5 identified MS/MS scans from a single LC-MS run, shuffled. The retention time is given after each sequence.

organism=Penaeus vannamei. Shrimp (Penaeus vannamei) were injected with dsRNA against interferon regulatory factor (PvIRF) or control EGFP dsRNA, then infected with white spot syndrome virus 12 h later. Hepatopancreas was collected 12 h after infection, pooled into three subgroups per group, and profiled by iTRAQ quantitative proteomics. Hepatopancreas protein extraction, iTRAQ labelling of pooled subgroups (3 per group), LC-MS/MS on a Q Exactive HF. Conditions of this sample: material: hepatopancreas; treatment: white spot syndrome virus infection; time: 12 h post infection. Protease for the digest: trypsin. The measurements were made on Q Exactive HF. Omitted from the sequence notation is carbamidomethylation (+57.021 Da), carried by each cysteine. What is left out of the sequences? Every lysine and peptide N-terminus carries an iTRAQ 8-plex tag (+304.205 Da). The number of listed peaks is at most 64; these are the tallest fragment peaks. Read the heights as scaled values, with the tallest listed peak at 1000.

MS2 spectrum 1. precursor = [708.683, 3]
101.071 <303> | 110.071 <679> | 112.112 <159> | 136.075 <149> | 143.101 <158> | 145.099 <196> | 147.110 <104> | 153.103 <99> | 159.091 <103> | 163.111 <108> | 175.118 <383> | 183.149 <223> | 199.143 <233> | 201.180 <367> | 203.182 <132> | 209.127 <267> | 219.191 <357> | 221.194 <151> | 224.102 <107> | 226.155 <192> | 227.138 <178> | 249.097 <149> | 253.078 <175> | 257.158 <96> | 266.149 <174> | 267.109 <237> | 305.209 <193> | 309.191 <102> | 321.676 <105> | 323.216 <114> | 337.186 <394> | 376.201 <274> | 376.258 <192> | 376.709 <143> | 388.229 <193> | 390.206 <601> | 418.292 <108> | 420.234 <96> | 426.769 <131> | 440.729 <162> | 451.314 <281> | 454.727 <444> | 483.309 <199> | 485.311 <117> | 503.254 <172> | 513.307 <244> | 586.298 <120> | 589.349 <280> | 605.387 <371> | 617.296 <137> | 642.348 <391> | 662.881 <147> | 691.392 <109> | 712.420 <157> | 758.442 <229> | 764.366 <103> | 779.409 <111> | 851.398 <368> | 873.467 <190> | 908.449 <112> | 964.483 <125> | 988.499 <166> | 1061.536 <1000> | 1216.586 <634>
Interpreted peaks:
mz,ion
175.118,y1
758.442,y6
873.467,y7
988.499,y8
1216.586,y10
513.307,b2
257.158,b2^2
642.348,b3
321.676,b3^2
779.409,b4
390.206,b4^2
908.449,b5
454.727,b5^2
503.254,b6^2
485.311,a2
110.071,imm(H)
Match: AHEHEPMDDLEEIVR
ID confidence: 99%
Other candidates: nothing close
RT: 39.8 min

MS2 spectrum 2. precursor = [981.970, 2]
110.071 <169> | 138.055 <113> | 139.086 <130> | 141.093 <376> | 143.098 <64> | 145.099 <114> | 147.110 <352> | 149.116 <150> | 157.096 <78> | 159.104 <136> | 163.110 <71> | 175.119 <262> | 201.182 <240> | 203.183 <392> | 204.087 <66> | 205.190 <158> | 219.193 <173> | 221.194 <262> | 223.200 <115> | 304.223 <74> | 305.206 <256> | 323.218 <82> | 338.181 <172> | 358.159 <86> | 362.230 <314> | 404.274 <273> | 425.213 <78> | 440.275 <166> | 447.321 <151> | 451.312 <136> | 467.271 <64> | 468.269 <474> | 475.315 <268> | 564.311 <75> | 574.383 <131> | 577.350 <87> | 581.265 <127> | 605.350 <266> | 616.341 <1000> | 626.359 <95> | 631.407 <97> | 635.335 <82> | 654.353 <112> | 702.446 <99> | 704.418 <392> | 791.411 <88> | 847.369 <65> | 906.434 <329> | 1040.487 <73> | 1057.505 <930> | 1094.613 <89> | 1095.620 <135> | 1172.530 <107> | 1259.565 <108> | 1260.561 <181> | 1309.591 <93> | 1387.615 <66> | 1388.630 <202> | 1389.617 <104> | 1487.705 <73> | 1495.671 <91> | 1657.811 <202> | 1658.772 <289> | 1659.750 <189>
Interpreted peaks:
mz,ion
175.119,y1
338.181,y2
581.265,y4
847.369,y6
1057.505,y8
1172.530,y9
1309.591,y10
1495.671,y11
468.269,b1
654.353,b2
791.411,b3
906.434,b4
1040.487,y8-NH3
440.275,a1
626.359,a2
110.071,imm(H)
Match: YWHDPLHENEYR
ID confidence: 99%
Other candidates: nothing close
RT: 33.4 min

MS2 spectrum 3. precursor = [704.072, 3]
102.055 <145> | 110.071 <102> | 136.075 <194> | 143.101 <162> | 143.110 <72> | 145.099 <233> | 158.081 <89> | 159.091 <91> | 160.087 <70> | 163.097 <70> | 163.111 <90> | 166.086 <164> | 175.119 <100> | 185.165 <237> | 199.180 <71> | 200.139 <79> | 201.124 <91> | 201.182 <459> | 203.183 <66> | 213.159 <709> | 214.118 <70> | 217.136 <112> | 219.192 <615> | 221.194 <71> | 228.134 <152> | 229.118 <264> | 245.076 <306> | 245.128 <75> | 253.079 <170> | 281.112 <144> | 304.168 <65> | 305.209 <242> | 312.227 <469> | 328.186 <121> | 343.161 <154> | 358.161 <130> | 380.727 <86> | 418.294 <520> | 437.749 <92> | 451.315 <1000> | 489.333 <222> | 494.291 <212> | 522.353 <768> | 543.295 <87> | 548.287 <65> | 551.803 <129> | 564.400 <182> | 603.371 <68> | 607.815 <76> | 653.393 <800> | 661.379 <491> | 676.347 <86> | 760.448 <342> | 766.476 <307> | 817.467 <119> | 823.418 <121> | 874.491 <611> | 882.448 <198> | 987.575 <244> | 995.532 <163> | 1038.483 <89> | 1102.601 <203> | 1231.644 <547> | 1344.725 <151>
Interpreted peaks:
mz,ion
451.315,y1
522.353,y2
653.393,y3
766.476,y4
418.294,b1
489.333,b2
661.379,b4
760.448,b5
874.491,b6
987.575,b7
1102.601,b8
1231.644,b9
1344.725,b10
200.139,internal NL-CO
201.124,internal LD-CO
214.118,internal VN
228.134,internal NL
229.118,internal LD
245.076,internal DE
343.161,internal NLD
358.161,internal LDE
102.055,imm(E)
305.209,whole tag
Match: LAGDVNLDELIMAK
ID confidence: 99%
Other candidates: nothing close
RT: 54.4 min

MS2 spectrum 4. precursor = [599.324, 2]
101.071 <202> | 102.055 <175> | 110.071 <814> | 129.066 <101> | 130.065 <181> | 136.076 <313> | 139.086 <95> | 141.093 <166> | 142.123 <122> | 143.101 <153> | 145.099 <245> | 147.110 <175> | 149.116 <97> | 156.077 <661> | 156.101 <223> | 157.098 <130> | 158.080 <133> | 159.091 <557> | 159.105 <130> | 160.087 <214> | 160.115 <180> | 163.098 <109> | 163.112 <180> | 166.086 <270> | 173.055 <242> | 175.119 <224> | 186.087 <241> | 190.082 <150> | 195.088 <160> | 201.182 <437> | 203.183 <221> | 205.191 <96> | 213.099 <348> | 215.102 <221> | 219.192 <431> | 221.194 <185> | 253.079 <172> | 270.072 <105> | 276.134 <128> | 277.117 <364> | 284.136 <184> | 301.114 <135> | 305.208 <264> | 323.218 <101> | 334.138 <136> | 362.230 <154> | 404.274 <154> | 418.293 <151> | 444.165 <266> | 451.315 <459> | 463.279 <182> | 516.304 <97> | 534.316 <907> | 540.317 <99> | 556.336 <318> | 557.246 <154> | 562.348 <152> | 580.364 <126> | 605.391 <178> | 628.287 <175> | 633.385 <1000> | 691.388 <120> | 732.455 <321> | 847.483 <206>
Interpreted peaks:
mz,ion
166.086,y1
362.230,b1
463.279,b2
534.316,b3
633.385,b4
732.455,b5
847.483,b6
276.134,y2-H2O
277.117,y2-NH3
334.138,y3-NH3
516.304,b3-H2O
605.391,a4
301.114,internal DGQ
101.071,imm(Q)
Match: GTAVVDGQF
ID confidence: 99%
Other candidates: nothing close
RT: 38.4 min

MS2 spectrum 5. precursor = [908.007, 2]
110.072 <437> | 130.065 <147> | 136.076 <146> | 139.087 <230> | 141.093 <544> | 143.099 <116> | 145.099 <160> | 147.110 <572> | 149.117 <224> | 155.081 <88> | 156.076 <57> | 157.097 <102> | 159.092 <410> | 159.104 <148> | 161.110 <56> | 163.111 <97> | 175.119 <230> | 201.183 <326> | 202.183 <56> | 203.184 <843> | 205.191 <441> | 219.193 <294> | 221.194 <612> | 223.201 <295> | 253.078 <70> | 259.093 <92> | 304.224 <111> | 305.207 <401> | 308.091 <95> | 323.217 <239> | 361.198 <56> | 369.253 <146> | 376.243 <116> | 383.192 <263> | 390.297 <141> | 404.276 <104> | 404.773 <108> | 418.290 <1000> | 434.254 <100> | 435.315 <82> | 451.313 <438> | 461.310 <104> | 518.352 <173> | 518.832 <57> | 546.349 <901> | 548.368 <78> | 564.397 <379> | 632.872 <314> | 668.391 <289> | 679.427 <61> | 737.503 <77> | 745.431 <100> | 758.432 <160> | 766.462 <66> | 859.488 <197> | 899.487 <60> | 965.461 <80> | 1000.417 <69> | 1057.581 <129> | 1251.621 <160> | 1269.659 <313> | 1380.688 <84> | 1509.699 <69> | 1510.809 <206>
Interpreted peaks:
mz,ion
451.313,y1
564.397,y2
679.427,y3
766.462,y4
1057.581,y7
1269.659,y9
418.290,b1
546.349,b2
758.432,b4
1251.621,b9
1380.688,y10-NH3
390.297,a1
518.352,a2
899.487,parent-NH3^2
Match: LQPDGSFSDLK
ID confidence: 99%
Other candidates: nothing close
RT: 38.9 min